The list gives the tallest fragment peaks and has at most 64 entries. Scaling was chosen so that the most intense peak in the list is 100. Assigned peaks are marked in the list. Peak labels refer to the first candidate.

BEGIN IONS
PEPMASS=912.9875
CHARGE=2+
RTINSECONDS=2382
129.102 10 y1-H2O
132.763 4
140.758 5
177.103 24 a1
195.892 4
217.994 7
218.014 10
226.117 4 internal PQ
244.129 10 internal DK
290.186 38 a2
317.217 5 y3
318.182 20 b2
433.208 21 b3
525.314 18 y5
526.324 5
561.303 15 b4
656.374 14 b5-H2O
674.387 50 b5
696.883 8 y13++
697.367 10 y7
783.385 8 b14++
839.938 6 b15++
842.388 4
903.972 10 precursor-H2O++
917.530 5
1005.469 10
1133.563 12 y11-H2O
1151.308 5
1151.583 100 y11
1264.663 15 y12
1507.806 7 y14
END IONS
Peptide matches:
* (cam)-FLDKLPQQTGDHAGIK - 0.70
Precursor neutral mass: 1823.960 Da

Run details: The sample analysed here came from Homo sapiens. The digesting enzyme was trypsin. Acquired on Q Exactive with HCD.